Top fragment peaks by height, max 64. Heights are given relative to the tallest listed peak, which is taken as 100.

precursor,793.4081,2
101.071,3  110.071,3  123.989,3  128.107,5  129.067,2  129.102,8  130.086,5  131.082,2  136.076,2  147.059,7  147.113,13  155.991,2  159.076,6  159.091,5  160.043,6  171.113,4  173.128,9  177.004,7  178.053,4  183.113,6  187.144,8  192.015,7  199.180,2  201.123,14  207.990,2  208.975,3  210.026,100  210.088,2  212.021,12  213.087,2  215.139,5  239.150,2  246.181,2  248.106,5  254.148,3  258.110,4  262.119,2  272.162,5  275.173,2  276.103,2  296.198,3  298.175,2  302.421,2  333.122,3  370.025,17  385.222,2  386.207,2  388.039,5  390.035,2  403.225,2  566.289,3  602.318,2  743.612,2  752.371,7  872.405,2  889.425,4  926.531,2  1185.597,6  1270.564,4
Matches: {"LGTEGSDYFKELVK": "90%"}
Modified residues: none | Elemental formula: C72H112N16O24 | Monoisotopic mass: 1584.8035 Da | Share of listed intensity explained: 14% | Measured neutral mass: 1584.802 Da | Stretches of unproven order: L1-G2, G5-D7, Y8-L12
Identified fragments:
- y(1)-18, 129.102
- y(1)-17, 130.086
- Y immonium, 136.076
- y(1), 147.113
- b(2), 171.113
- y(2), 246.181
- b(3)-18, 254.148
- b(3), 272.162
- y(7), 926.531
- y(10), 1185.597

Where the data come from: Protease: trypsin. Acquisition instrument: Orbitrap Fusion. The peak lists were processed by MaxQuant, which moves fragments of known charge to their 1+ m/z.